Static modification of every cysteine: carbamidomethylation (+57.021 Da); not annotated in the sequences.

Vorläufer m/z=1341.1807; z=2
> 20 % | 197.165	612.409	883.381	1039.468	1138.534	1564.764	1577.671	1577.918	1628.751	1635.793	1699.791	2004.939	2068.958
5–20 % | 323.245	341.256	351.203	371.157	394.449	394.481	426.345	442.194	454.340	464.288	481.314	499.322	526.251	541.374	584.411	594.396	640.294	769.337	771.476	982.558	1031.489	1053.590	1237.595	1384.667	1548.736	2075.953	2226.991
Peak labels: 526.251: y4 | 640.294: y5 | 769.337: y6 | 883.381: y7 | 1039.468: y9 | 1138.534: y10 | 1237.595: y11 | 1384.667: y12 | 1628.751: y14 | 1699.791: y15 | 341.256: b3 | 454.340: b4 | 541.374: b5 | 612.409: b6 | 982.558: b10 | 1053.590: b11 | 1564.764: y14-CH4SO | 1635.793: y15-CH4SO | 323.245: b3-H2O | 594.396: b6-H2O | 426.345: a4 | 584.411: a6 | 371.157: int. PSAD | 442.194: int. PSADA
Top hit: KVIISAPSADAPM(ox)FVVGVNENSYEK
Confidence: 99%
Runners-up: none
PTMs: oxidation on M13; Elemental formula: C119H189N29O39S; Intensity explained: 71%

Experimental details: The origin of the sample is Schistosoma mansoni. Peptides were generated by digestion with trypsin.